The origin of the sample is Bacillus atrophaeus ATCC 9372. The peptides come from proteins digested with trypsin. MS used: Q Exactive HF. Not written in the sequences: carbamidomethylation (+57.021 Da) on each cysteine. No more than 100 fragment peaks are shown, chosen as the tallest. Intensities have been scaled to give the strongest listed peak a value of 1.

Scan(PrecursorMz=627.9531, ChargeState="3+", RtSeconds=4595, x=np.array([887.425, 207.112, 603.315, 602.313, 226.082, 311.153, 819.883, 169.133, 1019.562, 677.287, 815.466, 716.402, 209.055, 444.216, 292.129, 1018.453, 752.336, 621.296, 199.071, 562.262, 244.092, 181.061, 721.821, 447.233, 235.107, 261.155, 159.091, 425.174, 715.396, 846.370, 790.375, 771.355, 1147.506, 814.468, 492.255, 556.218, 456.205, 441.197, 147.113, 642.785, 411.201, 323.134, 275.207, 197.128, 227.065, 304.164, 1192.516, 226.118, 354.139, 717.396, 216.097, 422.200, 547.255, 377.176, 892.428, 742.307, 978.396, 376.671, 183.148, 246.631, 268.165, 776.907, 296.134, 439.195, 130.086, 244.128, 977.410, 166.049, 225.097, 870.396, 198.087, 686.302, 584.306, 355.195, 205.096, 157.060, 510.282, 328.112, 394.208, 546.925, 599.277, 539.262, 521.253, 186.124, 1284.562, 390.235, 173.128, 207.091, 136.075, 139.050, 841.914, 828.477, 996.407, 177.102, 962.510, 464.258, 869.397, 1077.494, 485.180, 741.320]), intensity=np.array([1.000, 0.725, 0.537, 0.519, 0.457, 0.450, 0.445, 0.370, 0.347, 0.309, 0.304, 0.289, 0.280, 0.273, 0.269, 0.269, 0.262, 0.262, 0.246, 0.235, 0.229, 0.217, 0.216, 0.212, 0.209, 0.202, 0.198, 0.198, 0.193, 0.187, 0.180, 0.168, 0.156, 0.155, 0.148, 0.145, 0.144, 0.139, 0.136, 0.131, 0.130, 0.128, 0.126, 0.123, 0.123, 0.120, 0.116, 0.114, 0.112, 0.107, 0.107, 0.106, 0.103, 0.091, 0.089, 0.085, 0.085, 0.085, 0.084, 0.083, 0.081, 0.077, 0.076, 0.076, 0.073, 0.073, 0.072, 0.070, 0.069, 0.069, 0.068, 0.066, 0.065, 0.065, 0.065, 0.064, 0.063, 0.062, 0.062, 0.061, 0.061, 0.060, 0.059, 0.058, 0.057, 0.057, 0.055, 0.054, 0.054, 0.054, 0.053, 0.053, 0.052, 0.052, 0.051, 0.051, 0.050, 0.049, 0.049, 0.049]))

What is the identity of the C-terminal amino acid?
K, lysine.

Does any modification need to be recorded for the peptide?
No, there is none to report.

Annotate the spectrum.
130.086 [y1-NH3], 147.113 [y1], 159.091 [Imm-W], 216.097 [a2], 226.082 [b2-H2O], 227.065 [b2-NH3], 244.092 [b2], 244.128 [y2-NH3], 261.155 [y2], 268.165 [int PVA], 296.134 [int ASH], 323.134 [b3-H2O], 354.139 [int SHE], 355.195 [int PVAS], 422.200 [b4-H2O], 425.174 [int ASHE], 441.197 [int PLDD], 444.216 [y7^2+], 447.233 [y3], 485.180 [int SHEM], 492.255 [int PVASH], 546.925 [y14^3+], 547.255 [y14^3+ isotope], 562.262 [y4], 621.296 [int PVASHE], 642.785 [y10^2+], 677.287 [y5], 686.302 [y11^2+], 721.821 [y12^2+], 741.320 [int PLDDWN], 771.355 [y13^2+], 790.375 [y6], 819.883 [y14^2+], 846.370 [b8-H2O], 870.396 [y7-NH3], 887.425 [y7], 977.410 [b9-H2O], 978.396 [b9-NH3], 1147.506 [y9], 1284.562 [y10]

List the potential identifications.
ENPVASHEMPLDDWNK (99%)